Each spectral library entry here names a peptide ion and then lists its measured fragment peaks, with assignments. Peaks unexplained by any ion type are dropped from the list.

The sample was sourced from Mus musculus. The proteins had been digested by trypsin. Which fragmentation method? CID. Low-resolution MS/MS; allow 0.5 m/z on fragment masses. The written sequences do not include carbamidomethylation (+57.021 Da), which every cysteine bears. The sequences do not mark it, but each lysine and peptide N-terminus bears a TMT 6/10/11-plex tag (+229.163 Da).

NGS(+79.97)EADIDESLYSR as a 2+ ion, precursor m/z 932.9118
> mz 344.25 intensity 16 [b1]
> mz 470.11 intensity 26 [b3-H3PO4]
> mz 625.21 intensity 37 [y5]
> mz 736.20 intensity 25 [y6-H2O]
> mz 754.21 intensity 100 [y6]
> mz 755.25 intensity 20 [y6 iso1]
> mz 785.23 intensity 81 [b6-H3PO4]
> mz 869.24 intensity 38 [y7]
> mz 870.09 intensity 12 [y7 iso1]
> mz 923.82 intensity 62 [prec-H2O++]
> mz 982.43 intensity 95 [y8]
> mz 996.28 intensity 18 [b7]
> mz 1013.33 intensity 77 [b8-H3PO4]
> mz 1080.35 intensity 13 [y9-NH3]
> mz 1142.32 intensity 17 [b9-H3PO4]
> mz 1168.44 intensity 33 [y10]
Estimated confidence: 0.99

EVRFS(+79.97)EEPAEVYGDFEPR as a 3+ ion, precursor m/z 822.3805
> mz 272.14 intensity 20 [y2]
> mz 415.78 intensity 26 [b5-H3PO4++]
> mz 480.32 intensity 38 [b6-H3PO4++]
> mz 545.00 intensity 79 [b7-H3PO4++]
> mz 548.17 intensity 38 [y4]
> mz 549.20 intensity 16 [y4 iso1]
> mz 593.83 intensity 86 [b7++]
> mz 629.02 intensity 8 [b9-H3PO4++]
> mz 640.18 intensity 7 [y11++]
> mz 720.10 intensity 13 [y6]
> mz 742.17 intensity 17 [b10++]
> mz 743.24 intensity 44 [b11-H3PO4++ or b4-H2O]
> mz 873.46 intensity 9 [b12++]
> mz 883.16 intensity 20 [y7]
> mz 884.16 intensity 10 [y7 iso1]
> mz 910.76 intensity 100 [b14-H3PO4++]
> mz 959.74 intensity 34 [b14++]
> mz 982.19 intensity 8 [y8]
> mz 1048.96 intensity 84 [b16-H3PO4++]
> mz 1054.06 intensity 7 [y17++]
> mz 1097.83 intensity 35 [b16++]
> mz 1279.37 intensity 27 [y11]
Estimated confidence: 0.99